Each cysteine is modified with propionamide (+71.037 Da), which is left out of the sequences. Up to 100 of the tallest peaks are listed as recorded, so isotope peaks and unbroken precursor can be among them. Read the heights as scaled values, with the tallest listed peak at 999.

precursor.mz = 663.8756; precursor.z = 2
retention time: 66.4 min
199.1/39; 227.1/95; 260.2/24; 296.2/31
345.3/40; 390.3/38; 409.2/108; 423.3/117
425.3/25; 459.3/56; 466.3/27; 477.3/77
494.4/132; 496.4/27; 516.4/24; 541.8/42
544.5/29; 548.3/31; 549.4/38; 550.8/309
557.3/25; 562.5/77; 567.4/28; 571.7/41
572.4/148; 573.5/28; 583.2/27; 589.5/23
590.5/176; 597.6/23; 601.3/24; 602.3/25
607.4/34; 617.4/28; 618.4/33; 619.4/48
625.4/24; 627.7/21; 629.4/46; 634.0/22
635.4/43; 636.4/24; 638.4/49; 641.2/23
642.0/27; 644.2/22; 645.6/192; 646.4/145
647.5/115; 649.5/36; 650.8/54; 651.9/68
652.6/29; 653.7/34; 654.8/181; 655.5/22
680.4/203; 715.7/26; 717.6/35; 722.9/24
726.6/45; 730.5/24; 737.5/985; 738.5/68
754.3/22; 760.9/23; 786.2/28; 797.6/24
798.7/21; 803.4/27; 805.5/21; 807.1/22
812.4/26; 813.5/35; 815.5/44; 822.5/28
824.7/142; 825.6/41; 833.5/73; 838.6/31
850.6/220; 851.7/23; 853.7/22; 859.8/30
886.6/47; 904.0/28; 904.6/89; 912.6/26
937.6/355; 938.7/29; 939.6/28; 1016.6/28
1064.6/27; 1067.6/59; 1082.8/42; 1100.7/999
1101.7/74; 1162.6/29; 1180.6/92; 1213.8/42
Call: ILYSLGWAYLK (prob. 99%)
PTMs: none
Chemical formula: C67H99N13O15
Error: -1.3 ppm
Matched intensity: 63%
Cleavages seen: 10 of 10
Precursor neutral mass: 1325.737 Da
Identified fragments:
ion	m/z
y2	260.2
y3	423.3
y4	494.4
y5	680.4
y6	737.5
y7	850.6
y8	937.6
y9	1100.7
y9^2	550.8
y10	1213.8
b2	227.1
b3	390.3
b5	590.5
b6	647.5
b8	904.6
b9	1067.6
b10	1180.6
b4-18	459.3
b5-18	572.4
b6-18	629.4
b7-18	815.5
b8-18	886.6
prec-18^2	654.8
b5-18 M+1	573.5
y6 M+1	738.5
y7 M+1	851.7
y8 M+1	938.7
y9 M+1	1101.7

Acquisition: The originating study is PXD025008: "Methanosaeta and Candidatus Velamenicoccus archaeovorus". The sample: run type: fraction series; organism: Methanosaeta and Candidatus Velamenicoccus archaeovorus (enrichment culture); material: cells; medium: methanogenic medium with limonene as carbon source; extract: 10 000 S pellet (10kS cells); fraction: gel slice 04. Digest: trypsin. Fragmentation by CID; spectra measured on LTQ Orbitrap Velos. MS2 resolution: low (0.5 m/z tolerance).